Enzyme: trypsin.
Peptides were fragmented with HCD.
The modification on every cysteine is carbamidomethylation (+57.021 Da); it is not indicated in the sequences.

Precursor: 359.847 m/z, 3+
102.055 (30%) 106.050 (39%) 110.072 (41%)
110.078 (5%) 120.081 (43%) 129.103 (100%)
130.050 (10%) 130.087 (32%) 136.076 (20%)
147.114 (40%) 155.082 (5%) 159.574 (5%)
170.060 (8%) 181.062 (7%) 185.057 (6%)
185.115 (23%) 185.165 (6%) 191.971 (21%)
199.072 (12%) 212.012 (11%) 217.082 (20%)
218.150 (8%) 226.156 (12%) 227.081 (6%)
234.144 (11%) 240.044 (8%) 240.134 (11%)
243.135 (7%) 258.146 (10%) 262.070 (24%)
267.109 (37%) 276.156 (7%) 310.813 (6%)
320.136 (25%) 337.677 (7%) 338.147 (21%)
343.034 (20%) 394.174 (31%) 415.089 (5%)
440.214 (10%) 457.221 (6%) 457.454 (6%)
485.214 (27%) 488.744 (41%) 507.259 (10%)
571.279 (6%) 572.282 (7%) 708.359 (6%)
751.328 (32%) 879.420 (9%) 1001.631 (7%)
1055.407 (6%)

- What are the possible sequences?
  TPKEDLCSK
Estimated confidence: 99%

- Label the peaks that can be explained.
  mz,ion
129.103,y1-H2O
488.744,y8++
147.114,y1
130.087,y1-NH3
751.328,y6
394.174,y3
102.055,imm E
234.144,y2
507.259,y4
440.214,y7++
879.420,y7

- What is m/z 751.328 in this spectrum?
  At m/z 751.328 the ion is y6, which denotes the last 6 residues (EDLCSK), charge 1+.

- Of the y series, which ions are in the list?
  y1, y2, y3, y4, y6, y7 and y8.

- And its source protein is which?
  Large ribosomal subunit protein bL28m (MRPL28, Q13084), residues 148 to 156.